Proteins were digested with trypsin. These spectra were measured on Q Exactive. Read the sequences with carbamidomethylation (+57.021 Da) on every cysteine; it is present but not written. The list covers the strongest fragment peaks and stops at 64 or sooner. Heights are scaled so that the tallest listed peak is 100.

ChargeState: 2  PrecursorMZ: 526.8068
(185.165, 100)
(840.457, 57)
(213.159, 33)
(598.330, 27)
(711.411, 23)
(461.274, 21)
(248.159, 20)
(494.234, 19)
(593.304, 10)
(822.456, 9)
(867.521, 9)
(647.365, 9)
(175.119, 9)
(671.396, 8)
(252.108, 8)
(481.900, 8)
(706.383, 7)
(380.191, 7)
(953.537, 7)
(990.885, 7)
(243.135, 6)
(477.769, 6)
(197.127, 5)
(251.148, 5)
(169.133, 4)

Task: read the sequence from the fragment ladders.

Precursor (2+) at m/z 526.8068: neutral mass 1051.599 Da.

y ions: C-terminus first, starting mass water plus a proton (19.018):
y2 248.159: +229.141 = a gap that could be K + T
y4 461.274: +213.115 = a gap that could be G + R, or N + V
y5 598.330: +137.056 = H
y6 711.411: +113.081 = L/I
y7 840.457: +129.046 = E
y8 953.537: +113.080 = L/I
The gap from the last y ion to the whole peptide (MH+) is 99.07, which corresponds to V

b ions read from the N-terminal end; the starting point is a proton (1.007):
b2 213.159: +212.152 = a gap that could be L/I + V
b ion 706.383: +493.224 = a stretch that the mass alone does not identify
Mass difference, last b ion to MH+ minus H2O: 328.21 = a stretch that the mass alone does not identify

Joining the ladders at b 706.383 and y 461.274: 114.04 = N
Joining the ladders at b 706.383 and y 248.159: 99.07 = V

These steps get as far as VLELHNV<229.141>, leaving the gaps open. Leu and Ile weigh the same, so both are written L.

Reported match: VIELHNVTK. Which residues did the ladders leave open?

229.141 = TK (calculated 229.143)
The peptide's calculated mass is 1051.603 Da.

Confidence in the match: confident
Peak identities: a2 185.165; b2 213.159; internal-IE 243.135; y2 248.159; internal-LH 251.148; internal-HN 252.108; internal-ELH 380.191; y4 461.274; internal-ELHN 494.234; y5 598.330; b6 706.383; y6 711.411; y7 840.457; y8 953.537